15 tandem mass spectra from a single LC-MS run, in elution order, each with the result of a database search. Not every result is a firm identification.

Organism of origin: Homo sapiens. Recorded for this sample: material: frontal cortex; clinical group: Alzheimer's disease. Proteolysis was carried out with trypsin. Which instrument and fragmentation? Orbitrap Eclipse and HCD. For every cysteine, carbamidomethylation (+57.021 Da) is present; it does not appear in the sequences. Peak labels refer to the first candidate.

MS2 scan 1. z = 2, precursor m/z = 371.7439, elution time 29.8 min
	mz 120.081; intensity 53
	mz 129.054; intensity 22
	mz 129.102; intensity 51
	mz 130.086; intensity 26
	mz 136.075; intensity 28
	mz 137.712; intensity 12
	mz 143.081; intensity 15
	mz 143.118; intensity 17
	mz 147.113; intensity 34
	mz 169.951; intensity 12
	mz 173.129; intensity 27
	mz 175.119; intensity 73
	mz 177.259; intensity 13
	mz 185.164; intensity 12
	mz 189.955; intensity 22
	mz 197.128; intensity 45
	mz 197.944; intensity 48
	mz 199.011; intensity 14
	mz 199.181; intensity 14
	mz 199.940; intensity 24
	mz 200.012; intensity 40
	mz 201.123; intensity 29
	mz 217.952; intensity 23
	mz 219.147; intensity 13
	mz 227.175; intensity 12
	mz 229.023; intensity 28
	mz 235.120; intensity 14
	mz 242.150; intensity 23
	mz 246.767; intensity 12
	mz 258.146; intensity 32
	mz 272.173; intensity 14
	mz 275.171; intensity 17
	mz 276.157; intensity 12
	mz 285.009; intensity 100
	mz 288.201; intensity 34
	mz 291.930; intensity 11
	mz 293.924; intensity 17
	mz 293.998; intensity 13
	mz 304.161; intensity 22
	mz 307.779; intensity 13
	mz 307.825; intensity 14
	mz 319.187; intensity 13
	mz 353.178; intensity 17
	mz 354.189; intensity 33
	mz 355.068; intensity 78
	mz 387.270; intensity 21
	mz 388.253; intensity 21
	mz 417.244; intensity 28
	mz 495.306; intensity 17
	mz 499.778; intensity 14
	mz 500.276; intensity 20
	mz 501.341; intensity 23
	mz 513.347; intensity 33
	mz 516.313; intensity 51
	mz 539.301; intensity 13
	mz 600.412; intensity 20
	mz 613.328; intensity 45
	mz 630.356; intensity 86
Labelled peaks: 147.11: y1+ +K | 275.17: y2+ +Q | 388.25: y3+ +I | 501.34: y4+ +L | 600.41: y5+ +V | 143.08: b2+ +AA | 242.15: b3+ +V | 129.10: y1-H2O+ | 130.09: y1-NH3+ | 258.15: y2-NH3+
Match: AAVLIQK (leaning, 70%); alternatively something unlisted (doubtful, 30%)

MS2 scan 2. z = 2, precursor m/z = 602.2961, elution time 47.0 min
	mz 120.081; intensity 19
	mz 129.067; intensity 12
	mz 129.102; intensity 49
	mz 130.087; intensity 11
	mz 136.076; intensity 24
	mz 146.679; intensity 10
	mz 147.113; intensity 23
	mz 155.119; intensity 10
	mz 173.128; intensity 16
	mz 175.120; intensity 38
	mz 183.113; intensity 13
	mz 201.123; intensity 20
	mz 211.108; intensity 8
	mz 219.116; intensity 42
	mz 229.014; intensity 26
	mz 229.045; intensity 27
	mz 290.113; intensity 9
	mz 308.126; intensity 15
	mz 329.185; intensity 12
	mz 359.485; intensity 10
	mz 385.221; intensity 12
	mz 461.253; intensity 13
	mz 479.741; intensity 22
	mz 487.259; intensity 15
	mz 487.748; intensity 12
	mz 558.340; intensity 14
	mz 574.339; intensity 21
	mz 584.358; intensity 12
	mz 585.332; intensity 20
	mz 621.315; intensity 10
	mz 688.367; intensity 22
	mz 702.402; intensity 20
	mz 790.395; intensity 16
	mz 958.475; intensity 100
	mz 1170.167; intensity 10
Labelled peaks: nothing assigned
Match: no reliable match

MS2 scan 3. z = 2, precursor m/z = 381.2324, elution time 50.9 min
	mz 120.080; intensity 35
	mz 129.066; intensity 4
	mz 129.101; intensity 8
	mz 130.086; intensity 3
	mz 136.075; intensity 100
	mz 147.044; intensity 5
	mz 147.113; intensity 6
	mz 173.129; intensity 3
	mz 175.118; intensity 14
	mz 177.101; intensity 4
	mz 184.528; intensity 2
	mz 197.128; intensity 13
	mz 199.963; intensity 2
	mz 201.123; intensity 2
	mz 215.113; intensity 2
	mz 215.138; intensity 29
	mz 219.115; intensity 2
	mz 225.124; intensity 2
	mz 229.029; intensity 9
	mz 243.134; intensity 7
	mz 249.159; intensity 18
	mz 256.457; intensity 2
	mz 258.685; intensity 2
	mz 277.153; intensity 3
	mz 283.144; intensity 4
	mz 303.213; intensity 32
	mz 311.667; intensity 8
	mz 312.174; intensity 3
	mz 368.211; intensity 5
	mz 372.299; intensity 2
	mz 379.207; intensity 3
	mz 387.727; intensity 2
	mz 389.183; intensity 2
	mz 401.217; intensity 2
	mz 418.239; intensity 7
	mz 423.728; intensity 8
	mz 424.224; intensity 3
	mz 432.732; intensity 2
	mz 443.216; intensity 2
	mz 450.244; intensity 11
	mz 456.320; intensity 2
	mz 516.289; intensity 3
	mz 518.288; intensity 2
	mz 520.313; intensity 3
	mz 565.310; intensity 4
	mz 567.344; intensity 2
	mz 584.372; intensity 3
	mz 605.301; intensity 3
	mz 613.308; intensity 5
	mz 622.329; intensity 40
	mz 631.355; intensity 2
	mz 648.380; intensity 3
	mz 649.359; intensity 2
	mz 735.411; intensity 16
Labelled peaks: nothing assigned
Match: none found

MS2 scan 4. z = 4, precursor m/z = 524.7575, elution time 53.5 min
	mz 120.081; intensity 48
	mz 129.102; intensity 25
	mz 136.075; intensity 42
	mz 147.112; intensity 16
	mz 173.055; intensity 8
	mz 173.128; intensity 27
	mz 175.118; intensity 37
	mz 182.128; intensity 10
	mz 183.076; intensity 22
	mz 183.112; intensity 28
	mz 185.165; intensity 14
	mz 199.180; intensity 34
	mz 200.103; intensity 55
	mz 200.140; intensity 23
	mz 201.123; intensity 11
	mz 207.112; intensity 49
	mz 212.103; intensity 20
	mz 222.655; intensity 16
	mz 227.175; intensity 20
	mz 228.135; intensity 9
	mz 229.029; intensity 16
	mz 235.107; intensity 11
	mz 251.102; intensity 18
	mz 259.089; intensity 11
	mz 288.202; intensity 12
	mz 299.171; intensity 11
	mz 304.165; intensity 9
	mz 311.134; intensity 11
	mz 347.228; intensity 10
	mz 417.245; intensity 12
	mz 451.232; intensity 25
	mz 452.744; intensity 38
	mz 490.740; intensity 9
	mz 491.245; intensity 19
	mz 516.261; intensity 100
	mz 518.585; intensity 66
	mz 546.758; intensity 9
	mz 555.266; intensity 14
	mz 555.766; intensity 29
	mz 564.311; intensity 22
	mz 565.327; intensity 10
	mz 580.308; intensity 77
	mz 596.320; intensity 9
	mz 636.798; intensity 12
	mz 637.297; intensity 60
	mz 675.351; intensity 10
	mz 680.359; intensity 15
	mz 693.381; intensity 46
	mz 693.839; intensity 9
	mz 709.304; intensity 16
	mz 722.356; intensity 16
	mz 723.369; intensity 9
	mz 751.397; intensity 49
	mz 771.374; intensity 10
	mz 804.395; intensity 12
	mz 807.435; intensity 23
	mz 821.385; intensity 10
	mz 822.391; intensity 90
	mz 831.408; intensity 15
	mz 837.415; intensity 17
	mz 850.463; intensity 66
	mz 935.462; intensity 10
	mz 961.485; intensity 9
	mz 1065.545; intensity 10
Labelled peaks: 175.12: y1+ +R | 304.17: y2+ +E | 1065.55: y9+ | 831.41: y15++ | 235.11: b2+ +SF | 722.36: y6-NH3+ | 636.80: y11-NH3++ | 822.39: y15-H2O++ | 555.77: b11-H2O++ | 207.11: a2+ | 120.08: immonium F
Match: SFSLGDLSHSPQTAQHVER (doubtful, 35%); alternatively something unlisted (leaning, 65%)

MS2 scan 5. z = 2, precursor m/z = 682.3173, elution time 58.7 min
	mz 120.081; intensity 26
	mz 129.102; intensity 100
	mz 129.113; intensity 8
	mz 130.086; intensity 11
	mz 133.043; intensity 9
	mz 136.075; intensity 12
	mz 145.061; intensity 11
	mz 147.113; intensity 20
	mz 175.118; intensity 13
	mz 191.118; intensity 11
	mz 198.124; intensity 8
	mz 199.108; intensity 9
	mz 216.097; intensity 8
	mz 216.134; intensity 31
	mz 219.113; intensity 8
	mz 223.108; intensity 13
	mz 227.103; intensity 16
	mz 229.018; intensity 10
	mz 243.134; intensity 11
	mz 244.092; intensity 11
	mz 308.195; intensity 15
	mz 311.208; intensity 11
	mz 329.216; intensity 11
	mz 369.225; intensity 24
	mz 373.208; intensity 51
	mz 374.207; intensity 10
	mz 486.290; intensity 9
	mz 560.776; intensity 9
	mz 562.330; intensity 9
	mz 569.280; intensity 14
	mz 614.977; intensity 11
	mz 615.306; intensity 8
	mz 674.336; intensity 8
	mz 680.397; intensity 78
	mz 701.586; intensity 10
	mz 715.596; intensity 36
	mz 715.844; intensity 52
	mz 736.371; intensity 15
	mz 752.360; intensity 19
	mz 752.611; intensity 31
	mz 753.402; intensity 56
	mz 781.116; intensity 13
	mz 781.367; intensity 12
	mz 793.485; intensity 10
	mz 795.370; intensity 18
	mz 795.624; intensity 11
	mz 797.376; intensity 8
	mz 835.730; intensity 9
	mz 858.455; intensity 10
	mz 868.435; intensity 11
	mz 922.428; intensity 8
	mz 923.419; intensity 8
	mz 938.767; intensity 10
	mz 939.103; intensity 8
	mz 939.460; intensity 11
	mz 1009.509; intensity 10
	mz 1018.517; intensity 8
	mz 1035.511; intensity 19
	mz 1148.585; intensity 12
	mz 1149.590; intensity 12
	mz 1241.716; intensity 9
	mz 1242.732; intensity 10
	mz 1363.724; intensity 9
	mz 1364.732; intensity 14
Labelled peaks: 175.12: y1+ +R | 369.23: y3+ +PP | 753.40: y6+ +PWT | 868.44: y7+ +D | 939.46: y8+ +A | 736.37: y6-NH3+ | 922.43: y8-NH3+ | 244.09: b3-H2O+ | 129.11: immonium R | 136.08: immonium Y
Match: SSSYADPWTPPR (fairly confident, 85%); alternatively something unlisted (doubtful, 15%)
Further peaks fit a co-eluting peptide: SKLEESQPTHLIPPLPEK [z=3] - 147.11: y1+ | 216.13: b2+ | 329.22: b3+ | 373.21: y3+ | 486.29: y4+ | 674.34: b6+ | 680.40: y6+ | 793.49: y7+ | 1241.72: y11+ | 1363.72: b12+

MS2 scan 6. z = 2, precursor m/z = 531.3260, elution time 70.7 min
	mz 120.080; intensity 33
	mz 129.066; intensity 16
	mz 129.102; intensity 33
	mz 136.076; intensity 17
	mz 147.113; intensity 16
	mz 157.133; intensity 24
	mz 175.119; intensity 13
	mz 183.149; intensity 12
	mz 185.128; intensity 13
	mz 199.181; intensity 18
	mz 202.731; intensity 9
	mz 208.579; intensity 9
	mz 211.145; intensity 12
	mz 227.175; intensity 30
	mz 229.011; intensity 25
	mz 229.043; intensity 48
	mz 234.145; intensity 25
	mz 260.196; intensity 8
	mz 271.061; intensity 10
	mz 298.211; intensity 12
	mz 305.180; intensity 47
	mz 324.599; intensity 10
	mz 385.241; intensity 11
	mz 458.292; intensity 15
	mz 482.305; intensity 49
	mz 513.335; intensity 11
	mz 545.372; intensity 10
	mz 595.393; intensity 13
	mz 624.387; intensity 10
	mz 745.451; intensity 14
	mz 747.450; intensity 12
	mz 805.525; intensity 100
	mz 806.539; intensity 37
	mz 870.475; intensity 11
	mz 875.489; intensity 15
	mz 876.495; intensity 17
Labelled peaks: 175.12: y1+ +R | 482.31: y4+ +PLP | 595.39: y5+ +L | 805.53: y7+ +PL | 129.07: b2+ +GA
Match: GAQPLLPLPR (fairly confident, 90%)

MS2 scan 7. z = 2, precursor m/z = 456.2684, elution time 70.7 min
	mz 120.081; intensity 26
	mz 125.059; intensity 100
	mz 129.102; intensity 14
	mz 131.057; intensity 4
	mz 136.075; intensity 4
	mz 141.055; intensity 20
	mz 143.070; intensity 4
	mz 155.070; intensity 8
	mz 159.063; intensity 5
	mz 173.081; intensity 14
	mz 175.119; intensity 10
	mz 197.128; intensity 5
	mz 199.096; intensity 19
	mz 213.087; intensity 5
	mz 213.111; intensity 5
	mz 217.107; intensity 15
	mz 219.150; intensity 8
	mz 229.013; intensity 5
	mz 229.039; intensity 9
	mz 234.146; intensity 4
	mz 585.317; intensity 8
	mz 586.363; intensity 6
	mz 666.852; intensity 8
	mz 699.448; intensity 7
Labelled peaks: 175.12: y1+ +R | 586.36: y5+ | 699.45: y6+ +L | 213.09: b2+ +DP
Match: DPLNLALR (leaning, 70%); alternatively something unlisted (doubtful, 30%)

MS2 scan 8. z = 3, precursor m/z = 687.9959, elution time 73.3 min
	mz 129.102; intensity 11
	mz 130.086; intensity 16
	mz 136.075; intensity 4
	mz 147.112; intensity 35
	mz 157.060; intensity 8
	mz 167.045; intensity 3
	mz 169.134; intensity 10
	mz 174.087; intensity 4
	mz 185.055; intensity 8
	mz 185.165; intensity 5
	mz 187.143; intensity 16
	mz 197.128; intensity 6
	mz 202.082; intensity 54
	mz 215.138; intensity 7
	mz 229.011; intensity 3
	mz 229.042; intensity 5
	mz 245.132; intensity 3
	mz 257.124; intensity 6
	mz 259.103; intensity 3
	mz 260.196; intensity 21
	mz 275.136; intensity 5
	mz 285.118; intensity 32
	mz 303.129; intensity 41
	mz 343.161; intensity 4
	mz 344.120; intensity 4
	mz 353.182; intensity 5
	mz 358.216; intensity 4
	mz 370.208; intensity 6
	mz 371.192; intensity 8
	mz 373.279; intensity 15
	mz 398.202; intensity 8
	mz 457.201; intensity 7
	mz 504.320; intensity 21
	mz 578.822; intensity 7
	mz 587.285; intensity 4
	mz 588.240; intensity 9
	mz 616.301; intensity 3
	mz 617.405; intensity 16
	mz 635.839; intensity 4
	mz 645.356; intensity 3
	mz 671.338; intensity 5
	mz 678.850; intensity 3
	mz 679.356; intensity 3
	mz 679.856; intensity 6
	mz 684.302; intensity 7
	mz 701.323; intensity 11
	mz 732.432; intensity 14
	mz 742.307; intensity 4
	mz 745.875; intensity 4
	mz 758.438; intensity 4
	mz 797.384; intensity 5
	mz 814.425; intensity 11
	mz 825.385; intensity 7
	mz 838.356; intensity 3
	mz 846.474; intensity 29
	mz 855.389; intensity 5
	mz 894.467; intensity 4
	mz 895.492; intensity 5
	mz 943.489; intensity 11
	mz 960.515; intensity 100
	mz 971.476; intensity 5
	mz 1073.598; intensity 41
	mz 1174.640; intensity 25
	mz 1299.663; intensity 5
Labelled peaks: 147.11: y1+ +K | 645.36: y6+ | 758.44: y7+ +L | 895.49: y8+ +H | 825.39: y14++ | 129.10: y1-H2O+ | 130.09: y1-NH3+ | 136.08: immonium Y
Match: ESPVCTSGWYHLAEAQVK (leaning, 75%); alternatively something unlisted (doubtful, 25%)

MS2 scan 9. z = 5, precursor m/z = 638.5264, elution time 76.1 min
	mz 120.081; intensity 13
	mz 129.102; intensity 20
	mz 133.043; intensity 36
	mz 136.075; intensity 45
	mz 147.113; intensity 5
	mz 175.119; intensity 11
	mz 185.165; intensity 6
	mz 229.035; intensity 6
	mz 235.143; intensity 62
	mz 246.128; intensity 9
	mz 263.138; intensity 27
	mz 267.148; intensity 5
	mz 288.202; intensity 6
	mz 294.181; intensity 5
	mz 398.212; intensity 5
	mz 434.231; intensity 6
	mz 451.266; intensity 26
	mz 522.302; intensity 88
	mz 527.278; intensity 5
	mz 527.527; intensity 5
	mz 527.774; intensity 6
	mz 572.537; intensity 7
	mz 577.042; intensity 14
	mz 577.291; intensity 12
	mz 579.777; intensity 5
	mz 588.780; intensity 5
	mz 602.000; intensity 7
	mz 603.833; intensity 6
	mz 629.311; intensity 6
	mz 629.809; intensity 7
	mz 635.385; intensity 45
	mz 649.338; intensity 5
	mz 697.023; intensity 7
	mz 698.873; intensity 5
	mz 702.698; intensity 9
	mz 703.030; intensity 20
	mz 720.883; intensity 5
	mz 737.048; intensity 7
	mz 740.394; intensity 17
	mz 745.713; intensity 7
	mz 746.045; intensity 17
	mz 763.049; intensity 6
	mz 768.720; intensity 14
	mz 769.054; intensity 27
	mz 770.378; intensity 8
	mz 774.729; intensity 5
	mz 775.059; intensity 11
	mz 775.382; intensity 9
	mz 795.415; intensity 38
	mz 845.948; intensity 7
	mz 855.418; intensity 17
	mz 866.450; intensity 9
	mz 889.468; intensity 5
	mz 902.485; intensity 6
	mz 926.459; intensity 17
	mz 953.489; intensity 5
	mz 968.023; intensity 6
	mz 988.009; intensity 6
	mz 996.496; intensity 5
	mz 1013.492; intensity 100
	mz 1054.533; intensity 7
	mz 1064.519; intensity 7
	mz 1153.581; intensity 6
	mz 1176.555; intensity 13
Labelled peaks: nothing assigned
Match: unidentified
Seems to contain ions of: NSKPVHTTILNPHIHLMGDESACIAYIR [z=5] - 175.12: y1+ | 288.20: y2+ | 451.27: y3+ | 522.30: y4+ | 635.39: y5+ | 795.42: y6+ | 866.45: y7+ | 953.49: y8+

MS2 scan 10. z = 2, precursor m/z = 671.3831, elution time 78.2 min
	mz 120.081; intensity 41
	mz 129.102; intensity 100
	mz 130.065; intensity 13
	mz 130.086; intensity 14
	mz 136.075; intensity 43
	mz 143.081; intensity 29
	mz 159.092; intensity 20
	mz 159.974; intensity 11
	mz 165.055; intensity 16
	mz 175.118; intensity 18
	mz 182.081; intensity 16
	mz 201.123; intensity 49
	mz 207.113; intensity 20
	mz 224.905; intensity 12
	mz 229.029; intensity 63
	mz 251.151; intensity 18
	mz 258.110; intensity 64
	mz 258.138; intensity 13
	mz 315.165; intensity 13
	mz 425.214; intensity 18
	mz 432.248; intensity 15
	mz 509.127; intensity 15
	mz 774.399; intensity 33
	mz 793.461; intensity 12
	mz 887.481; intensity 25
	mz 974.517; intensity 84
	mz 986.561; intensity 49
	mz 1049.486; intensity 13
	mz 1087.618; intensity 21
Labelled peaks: nothing assigned
Match: no reliable match

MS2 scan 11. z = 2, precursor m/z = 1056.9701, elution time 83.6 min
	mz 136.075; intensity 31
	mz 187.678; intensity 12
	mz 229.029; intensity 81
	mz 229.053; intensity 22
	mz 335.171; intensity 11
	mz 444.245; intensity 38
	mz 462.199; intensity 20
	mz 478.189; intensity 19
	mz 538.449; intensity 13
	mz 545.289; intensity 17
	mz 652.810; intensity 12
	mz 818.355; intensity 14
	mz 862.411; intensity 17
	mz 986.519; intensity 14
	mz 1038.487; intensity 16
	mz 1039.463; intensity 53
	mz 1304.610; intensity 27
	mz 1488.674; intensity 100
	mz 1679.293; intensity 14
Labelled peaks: nothing assigned
Match: unidentified

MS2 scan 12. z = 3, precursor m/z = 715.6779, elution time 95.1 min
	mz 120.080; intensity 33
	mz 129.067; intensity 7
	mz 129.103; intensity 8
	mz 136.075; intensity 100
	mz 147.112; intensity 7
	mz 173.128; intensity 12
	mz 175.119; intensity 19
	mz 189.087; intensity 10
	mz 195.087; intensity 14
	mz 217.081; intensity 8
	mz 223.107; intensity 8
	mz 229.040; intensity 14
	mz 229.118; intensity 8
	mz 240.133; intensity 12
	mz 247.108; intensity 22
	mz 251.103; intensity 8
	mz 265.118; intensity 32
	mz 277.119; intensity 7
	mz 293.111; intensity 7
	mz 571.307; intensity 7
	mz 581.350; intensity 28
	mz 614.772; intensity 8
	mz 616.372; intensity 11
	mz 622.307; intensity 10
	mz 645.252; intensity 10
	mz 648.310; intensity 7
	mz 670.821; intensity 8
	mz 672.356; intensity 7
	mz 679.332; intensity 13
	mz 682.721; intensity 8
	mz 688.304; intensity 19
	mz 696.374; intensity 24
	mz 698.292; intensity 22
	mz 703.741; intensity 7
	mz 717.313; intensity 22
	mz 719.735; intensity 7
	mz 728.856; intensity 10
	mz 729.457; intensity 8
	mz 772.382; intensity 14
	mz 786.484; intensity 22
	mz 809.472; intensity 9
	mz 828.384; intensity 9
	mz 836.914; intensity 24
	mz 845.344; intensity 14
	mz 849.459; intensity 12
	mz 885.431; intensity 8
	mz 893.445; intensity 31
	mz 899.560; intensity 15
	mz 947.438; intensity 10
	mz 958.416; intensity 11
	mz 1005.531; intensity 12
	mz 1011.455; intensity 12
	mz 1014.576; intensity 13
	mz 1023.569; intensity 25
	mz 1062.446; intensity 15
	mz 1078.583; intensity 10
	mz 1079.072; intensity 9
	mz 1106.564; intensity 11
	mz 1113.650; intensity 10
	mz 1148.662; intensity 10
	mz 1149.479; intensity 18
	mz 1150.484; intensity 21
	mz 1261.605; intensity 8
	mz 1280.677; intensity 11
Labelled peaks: nothing assigned
Match: unassigned

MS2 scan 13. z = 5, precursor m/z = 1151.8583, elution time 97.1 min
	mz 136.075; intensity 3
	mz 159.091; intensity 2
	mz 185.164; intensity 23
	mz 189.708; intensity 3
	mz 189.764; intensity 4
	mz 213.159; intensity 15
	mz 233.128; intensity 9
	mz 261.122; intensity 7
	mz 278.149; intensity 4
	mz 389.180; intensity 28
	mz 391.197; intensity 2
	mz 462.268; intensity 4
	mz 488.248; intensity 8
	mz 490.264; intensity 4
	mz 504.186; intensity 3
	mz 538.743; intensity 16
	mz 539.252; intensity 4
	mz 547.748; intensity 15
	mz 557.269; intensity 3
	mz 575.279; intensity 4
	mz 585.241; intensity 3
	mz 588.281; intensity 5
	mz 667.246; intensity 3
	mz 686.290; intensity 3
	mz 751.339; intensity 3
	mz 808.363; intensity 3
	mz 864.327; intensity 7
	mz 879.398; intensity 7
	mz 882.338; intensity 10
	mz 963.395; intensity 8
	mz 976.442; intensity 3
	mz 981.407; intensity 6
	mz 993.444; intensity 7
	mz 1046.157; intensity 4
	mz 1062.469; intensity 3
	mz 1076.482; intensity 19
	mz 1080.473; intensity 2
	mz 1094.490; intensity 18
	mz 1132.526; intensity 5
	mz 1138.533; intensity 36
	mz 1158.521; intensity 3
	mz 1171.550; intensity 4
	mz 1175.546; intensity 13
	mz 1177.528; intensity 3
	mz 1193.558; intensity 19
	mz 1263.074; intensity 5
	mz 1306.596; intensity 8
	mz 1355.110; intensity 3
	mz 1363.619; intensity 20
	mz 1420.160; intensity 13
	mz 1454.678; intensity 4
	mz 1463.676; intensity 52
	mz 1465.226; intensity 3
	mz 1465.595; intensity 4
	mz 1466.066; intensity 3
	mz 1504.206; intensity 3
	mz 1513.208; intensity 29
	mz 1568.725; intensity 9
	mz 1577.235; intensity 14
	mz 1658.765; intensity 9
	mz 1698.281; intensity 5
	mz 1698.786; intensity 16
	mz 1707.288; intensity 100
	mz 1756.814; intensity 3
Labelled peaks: nothing assigned
Match: none found

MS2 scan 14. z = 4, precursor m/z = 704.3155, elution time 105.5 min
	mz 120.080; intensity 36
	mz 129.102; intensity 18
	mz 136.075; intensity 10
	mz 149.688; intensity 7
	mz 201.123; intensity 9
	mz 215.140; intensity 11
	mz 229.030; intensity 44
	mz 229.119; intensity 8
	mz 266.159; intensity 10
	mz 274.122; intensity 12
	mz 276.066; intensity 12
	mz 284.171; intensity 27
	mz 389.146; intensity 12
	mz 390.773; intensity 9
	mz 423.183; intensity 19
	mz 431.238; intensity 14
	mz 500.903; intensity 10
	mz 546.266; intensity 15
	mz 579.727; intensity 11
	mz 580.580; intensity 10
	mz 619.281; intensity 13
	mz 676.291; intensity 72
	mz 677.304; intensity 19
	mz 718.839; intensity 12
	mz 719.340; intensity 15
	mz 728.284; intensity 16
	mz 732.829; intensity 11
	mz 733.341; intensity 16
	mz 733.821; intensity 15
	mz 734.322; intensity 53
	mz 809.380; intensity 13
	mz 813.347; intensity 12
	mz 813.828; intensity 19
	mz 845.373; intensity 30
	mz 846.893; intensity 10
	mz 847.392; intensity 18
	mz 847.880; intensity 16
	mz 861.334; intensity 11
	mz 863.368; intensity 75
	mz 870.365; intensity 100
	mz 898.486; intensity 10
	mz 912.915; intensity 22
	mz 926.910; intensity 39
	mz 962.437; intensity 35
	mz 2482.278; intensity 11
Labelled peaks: nothing assigned
Match: unknown

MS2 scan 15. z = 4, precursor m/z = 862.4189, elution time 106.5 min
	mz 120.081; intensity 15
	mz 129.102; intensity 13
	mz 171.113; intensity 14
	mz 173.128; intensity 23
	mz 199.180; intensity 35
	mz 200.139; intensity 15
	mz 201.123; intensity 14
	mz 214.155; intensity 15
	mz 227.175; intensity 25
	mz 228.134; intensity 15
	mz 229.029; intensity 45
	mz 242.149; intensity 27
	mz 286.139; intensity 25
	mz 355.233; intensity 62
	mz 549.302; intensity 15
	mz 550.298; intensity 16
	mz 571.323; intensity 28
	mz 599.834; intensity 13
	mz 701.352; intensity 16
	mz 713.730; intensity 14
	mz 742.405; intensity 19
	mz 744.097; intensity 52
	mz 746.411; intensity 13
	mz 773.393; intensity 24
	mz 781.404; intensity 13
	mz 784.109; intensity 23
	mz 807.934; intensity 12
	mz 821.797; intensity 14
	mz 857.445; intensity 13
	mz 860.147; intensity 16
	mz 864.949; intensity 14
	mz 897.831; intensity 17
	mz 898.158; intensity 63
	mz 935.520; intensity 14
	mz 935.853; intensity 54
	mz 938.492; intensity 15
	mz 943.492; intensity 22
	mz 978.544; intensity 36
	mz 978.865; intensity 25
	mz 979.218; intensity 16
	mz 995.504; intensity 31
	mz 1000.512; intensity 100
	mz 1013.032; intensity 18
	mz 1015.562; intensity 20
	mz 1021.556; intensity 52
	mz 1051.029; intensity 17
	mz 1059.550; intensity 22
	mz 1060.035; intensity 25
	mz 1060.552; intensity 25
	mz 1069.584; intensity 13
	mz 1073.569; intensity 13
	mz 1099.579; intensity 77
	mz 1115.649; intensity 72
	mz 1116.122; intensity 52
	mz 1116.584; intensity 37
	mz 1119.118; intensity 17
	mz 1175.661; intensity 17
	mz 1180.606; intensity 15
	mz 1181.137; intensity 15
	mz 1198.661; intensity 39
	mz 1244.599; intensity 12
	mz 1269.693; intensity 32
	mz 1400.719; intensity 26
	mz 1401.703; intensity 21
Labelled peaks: nothing assigned
Match: unidentified